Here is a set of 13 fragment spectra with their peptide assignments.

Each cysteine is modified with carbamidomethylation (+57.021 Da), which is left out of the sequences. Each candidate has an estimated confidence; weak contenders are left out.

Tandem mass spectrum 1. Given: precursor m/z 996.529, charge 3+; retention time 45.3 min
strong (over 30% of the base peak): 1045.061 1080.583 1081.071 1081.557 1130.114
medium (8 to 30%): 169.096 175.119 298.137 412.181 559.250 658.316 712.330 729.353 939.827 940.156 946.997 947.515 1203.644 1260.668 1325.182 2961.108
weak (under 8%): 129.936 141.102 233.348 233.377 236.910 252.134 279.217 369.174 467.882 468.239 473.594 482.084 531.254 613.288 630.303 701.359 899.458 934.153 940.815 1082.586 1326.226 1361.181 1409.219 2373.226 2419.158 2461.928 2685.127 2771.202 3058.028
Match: VAPAENFVAPVPASSIAAPSRPNQNVLDR
Confidence in the match: highly likely
Close rivals: nothing close
PTMs: none; Explained intensity: 65%; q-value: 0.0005; Taxon: Caenorhabditis elegans
Peak labels: 141.102 is internal AP-CO | 169.096 is internal AP | 175.119 is y1 | 298.137 is internal PAE | 369.174 is internal APAE | 412.181 is internal PAEN | 468.239 is b5 | 559.250 is internal PAENF | 658.316 is internal PAENFV | 701.359 is a7 | 712.330 is b7-NH3 | 729.353 is b7 | 899.458 is b9 | 939.827 is y27+++ | 940.156 is y27+++ M+1 | 946.997 is y18++ | 1045.061 is y20++ | 1080.583 is y21++ | 1130.114 is y22++ | 1203.644 is y23++ | 1260.668 is y24++ | 1325.182 is y25++ | 1409.219 is y27++

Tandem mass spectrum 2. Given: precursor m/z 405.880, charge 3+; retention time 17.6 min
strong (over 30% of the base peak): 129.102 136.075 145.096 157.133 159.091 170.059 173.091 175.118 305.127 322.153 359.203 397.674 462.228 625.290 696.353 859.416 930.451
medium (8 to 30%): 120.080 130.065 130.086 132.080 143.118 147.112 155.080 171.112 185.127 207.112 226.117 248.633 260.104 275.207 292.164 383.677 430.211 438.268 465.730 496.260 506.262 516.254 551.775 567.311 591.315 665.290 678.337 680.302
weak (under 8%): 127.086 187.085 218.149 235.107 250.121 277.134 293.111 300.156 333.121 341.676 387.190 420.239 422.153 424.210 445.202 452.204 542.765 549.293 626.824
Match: LATAYEEYKK
Confidence in the match: almost certain
Close rivals: nothing close
PTMs: none; Explained intensity: 33%; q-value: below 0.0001; Taxon: Caenorhabditis elegans
Peak labels: 129.102 is y1-H2O | 130.086 is y1-NH3 | 136.075 is immonium Y | 147.112 is y1 | 157.133 is a2 | 185.127 is b2 | 275.207 is y2 | 422.153 is internal YEE | 430.211 is y6++ | 438.268 is y3 | 465.730 is y7++ | 516.254 is y8++ | 542.765 is y9-H2O++ | 551.775 is y9++ | 567.311 is y4 | 678.337 is y5-H2O | 696.353 is y5 | 859.416 is y6 | 930.451 is y7

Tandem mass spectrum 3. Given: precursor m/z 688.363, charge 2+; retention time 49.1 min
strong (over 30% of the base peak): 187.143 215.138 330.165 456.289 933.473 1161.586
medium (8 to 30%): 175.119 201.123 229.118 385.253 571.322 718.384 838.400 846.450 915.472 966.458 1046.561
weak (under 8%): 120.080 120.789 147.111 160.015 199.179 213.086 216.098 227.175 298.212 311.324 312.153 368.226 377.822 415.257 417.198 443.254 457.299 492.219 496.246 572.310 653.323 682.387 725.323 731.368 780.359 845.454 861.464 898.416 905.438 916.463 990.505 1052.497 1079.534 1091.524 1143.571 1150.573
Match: TLDLSQFDAPIR
Confidence in the match: almost certain
Close rivals: nothing close
PTMs: none; Explained intensity: 79%; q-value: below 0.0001; Taxon: Caenorhabditis elegans
Peak labels: 120.080 is immonium F | 175.119 is y1 | 187.143 is a2 | 201.123 is internal LS | 215.138 is b2 | 216.098 is internal SQ | 229.118 is internal LD | 312.153 is b3-H2O | 330.165 is b3 | 368.226 is y3-NH3 | 385.253 is y3 | 443.254 is b4 | 456.289 is y4 | 571.322 is y5 | 718.384 is y6 | 846.450 is y7 | 915.472 is y8-H2O | 916.463 is y8-NH3 | 933.473 is y8 | 1046.561 is y9 | 1143.571 is y10-H2O | 1161.586 is y10

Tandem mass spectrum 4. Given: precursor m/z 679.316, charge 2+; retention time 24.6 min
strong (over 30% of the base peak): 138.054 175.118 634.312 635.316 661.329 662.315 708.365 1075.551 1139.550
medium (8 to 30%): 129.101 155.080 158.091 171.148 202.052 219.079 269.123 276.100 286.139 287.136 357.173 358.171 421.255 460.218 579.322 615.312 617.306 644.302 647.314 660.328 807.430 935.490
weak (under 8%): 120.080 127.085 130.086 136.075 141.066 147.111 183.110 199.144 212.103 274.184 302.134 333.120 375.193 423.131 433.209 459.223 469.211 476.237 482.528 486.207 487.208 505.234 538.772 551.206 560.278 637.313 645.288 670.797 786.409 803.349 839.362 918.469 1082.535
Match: AM[Oxidation]GM[Oxidation]QVEGTFVR
Confidence in the match: almost certain
Close rivals: nothing close
PTMs: oxidation on M2 and oxidation on M4; Explained intensity: 45%; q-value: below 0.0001; Taxon: Caenorhabditis elegans
Peak labels: 120.080 is immonium F | 155.080 is b2-CH4SO | 158.091 is y1-NH3 | 175.118 is y1 | 212.103 is b3-CH4SO | 219.079 is b2 | 274.184 is y2 | 276.100 is b3 | 286.139 is internal VEG | 333.120 is internal GM[Oxidation]Q | 357.173 is internal QVE | 421.255 is y3 | 423.131 is b4 | 579.322 is y5 | 647.314 is parent-CH4SO++ | 670.797 is parent-NH3++ | 708.365 is y6 | 807.430 is y7 | 918.469 is y8-NH3 | 935.490 is y8 | 1075.551 is y10-CH4SO | 1082.535 is y9 | 1139.550 is y10

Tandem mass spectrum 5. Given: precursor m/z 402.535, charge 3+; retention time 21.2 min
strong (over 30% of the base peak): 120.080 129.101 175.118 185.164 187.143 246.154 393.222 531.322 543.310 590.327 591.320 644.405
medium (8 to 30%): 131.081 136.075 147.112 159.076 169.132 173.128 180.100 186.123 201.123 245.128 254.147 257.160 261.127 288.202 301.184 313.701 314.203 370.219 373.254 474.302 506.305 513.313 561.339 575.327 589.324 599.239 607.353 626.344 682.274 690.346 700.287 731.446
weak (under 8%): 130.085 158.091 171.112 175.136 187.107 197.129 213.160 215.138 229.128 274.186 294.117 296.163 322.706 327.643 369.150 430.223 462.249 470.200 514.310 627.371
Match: SSHGTETLFAR
Confidence in the match: almost certain
Close rivals: nothing close
PTMs: none; Explained intensity: 31%; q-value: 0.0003; Taxon: Caenorhabditis elegans
Peak labels: 120.080 is immonium F | 158.091 is y1-NH3 | 175.118 is y1 | 229.128 is y2-NH3 | 246.154 is y2 | 294.117 is b3-H2O | 369.150 is b4 | 393.222 is y3 | 470.200 is b5 | 506.305 is y4 | 590.327 is y5-NH3 | 599.239 is b6 | 607.353 is y5 | 682.274 is b7-H2O | 700.287 is b7

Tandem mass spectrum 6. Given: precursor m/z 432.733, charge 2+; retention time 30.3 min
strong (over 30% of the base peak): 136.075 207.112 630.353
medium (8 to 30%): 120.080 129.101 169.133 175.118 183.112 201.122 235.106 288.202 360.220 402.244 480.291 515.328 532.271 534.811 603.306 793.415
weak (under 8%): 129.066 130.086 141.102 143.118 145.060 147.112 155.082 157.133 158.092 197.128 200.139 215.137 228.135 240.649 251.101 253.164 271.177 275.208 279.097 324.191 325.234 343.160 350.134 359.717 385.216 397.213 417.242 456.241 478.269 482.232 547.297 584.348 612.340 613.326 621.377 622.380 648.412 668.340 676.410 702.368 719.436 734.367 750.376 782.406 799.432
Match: AYDLNLR
Confidence in the match: almost certain
Close rivals: nothing close
PTMs: none; Explained intensity: 65%; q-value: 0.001; Taxon: Caenorhabditis elegans
Peak labels: 136.075 is immonium Y | 158.092 is y1-NH3 | 175.118 is y1 | 200.139 is internal LN-CO | 207.112 is a2 | 228.135 is internal LN | 235.106 is b2 | 251.101 is internal YD-CO | 271.177 is y2-NH3 | 279.097 is internal YD | 288.202 is y2 | 343.160 is internal DLN | 350.134 is b3 | 385.216 is y3-NH3 | 397.213 is y6++ | 402.244 is y3 | 456.241 is internal DLNL | 515.328 is y4 | 612.340 is y5-H2O | 613.326 is y5-NH3 | 630.353 is y5 | 793.415 is y6

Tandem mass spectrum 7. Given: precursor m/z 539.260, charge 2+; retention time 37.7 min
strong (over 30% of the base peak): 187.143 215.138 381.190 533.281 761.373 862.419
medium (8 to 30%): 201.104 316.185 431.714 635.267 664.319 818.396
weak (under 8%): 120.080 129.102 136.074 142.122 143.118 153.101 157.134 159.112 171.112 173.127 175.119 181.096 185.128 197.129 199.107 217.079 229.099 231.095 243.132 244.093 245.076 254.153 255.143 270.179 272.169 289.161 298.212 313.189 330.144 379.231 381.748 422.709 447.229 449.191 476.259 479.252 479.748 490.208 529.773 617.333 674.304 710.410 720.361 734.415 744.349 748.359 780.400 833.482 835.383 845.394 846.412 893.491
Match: ELSIWCNR
Confidence in the match: almost certain
Close rivals: nothing close
PTMs: only the fixed ones; Explained intensity: 16%; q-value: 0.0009; Taxon: Caenorhabditis elegans
Peak labels: 175.119 is y1 | 215.138 is a2 | 243.132 is b2 | 289.161 is y2 | 449.191 is y3 | 635.267 is y4 | 748.359 is y5 | 835.383 is y6

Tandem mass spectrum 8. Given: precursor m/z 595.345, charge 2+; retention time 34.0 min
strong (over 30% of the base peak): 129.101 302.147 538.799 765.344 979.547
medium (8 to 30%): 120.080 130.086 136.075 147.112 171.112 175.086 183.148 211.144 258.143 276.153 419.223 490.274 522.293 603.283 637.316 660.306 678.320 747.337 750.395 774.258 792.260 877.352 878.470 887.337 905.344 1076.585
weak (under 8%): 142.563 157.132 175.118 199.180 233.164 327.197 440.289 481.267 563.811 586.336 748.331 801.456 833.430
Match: LPTKIDFVEK
Confidence in the match: almost certain
Close rivals: nothing close
PTMs: none; Explained intensity: 52%; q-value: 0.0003; Taxon: Caenorhabditis elegans
Peak labels: 120.080 is immonium F | 129.101 is y1-H2O | 130.086 is y1-NH3 | 147.112 is y1 | 183.148 is a2 | 211.144 is b2 | 258.143 is y2-H2O | 276.153 is y2 | 440.289 is b4 | 481.267 is y8-H2O++ | 490.274 is y8++ | 522.293 is y4 | 538.799 is y9++ | 586.336 is parent-H2O++ | 637.316 is y5 | 750.395 is y6 | 979.547 is y8 | 1076.585 is y9

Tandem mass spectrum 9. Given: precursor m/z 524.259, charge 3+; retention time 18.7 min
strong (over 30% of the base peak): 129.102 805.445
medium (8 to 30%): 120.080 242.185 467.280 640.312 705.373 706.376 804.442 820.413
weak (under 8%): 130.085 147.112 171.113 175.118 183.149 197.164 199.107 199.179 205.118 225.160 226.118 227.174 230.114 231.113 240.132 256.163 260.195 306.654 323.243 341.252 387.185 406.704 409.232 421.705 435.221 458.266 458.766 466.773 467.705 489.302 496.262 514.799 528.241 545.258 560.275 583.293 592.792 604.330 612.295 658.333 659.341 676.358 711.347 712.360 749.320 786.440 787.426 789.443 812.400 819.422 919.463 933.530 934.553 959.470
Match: TPTSPQFTAGSSPHR
Confidence in the match: highly likely
Close rivals: nothing close
PTMs: none; Explained intensity: 12%; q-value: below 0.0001; Taxon: Caenorhabditis elegans
Peak labels: 120.080 is immonium F | 171.113 is a2 | 175.118 is y1 | 199.107 is b2 | 205.118 is y3++ | 387.185 is b4 | 406.704 is y8++ | 409.232 is y3 | 496.262 is y4 | 583.293 is y5 | 592.792 is y11++ | 612.295 is b6 | 640.312 is y6 | 711.347 is y7 | 812.400 is y8 | 959.470 is y9

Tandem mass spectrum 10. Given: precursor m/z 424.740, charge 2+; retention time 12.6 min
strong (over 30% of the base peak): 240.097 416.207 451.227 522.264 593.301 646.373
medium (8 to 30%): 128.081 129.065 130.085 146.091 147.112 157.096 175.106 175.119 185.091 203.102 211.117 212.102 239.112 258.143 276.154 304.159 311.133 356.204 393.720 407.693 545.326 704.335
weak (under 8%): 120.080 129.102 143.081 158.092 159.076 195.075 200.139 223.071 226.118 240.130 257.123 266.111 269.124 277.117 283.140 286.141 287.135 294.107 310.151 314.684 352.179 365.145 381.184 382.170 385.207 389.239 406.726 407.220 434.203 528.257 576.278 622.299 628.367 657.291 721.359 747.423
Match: TTTGVIEK
Confidence in the match: almost certain
Close rivals: nothing close
PTMs: none; Explained intensity: 22%; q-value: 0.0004; Taxon: Caenorhabditis elegans
Peak labels: 129.102 is y1-H2O | 130.085 is y1-NH3 | 147.112 is y1 | 175.106 is a2 | 185.091 is b2-H2O | 203.102 is b2 | 258.143 is y2-H2O | 276.154 is y2 | 286.141 is b3-H2O | 314.684 is y6-H2O++ | 389.239 is y3 | 545.326 is y5 | 628.367 is y6-H2O | 646.373 is y6 | 747.423 is y7

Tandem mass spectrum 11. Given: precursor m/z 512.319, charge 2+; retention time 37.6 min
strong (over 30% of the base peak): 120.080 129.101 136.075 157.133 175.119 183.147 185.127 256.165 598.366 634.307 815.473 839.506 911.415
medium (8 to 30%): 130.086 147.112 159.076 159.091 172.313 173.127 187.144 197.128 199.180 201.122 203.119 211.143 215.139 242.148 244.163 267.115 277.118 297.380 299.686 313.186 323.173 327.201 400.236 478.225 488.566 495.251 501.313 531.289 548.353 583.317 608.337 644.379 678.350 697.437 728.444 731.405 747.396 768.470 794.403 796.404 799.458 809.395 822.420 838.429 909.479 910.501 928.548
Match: AIAAVPLNVR
Confidence in the match: almost certain
Close rivals: nothing close
PTMs: none; Explained intensity: 31%; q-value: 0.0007; Taxon: Caenorhabditis elegans
Peak labels: 157.133 is a2 | 175.119 is y1 | 185.127 is b2 | 242.148 is internal AAV | 256.165 is b3 | 299.686 is y5++ | 327.201 is b4 | 501.313 is y4 | 598.366 is y5 | 697.437 is y6 | 768.470 is y7 | 839.506 is y8

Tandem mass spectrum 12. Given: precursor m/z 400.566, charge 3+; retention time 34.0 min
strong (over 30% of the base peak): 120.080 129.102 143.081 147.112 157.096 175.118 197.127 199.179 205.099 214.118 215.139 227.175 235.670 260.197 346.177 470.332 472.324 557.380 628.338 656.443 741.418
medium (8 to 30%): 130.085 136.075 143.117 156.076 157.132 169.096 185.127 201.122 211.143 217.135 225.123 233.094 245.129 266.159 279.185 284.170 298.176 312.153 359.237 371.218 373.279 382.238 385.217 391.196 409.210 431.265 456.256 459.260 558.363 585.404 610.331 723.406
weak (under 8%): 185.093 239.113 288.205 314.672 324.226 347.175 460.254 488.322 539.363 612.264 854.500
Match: TMLIIATATHK
Confidence in the match: almost certain
Close rivals: nothing close
PTMs: none; Explained intensity: 29%; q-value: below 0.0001; Taxon: Caenorhabditis elegans
Peak labels: 129.102 is y1-H2O | 130.085 is y1-NH3 | 147.112 is y1 | 205.099 is a2 | 233.094 is b2 | 266.159 is y2-H2O | 284.170 is y2 | 314.672 is y6++ | 346.177 is b3 | 371.218 is y7++ | 385.217 is y3 | 431.265 is a4 | 456.256 is y4 | 459.260 is b4 | 610.331 is y6-H2O | 628.338 is y6 | 723.406 is y7-H2O | 741.418 is y7 | 854.500 is y8

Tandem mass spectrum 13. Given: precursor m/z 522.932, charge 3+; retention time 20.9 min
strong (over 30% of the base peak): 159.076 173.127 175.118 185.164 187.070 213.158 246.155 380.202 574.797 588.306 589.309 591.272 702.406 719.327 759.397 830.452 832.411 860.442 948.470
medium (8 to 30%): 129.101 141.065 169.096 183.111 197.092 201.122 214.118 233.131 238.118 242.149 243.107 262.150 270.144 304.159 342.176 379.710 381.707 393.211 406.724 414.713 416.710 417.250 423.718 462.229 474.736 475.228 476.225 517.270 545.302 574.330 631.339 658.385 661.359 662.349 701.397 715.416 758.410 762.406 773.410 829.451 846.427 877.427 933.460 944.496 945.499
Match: ASM[Oxidation]ISIADTSEAAKR
Confidence in the match: almost certain
Close rivals: nothing close
PTMs: oxidation on M3; Explained intensity: 16%; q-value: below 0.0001; Taxon: Caenorhabditis elegans
Peak labels: 141.065 is b2-H2O | 159.076 is b2 | 175.118 is y1 | 381.707 is y7++ | 474.736 is y9++ | 574.330 is y5 | 574.797 is y11++ | 631.339 is y12++ | 661.359 is y6 | 762.406 is y7 | 877.427 is y8 | 948.470 is y9

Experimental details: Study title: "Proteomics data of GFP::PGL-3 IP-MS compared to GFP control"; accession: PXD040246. Sample from Caenorhabditis elegans. The proteins underwent trypsin digestion. Instrument used: Orbitrap Exploris 480. Fragmentation used: HCD.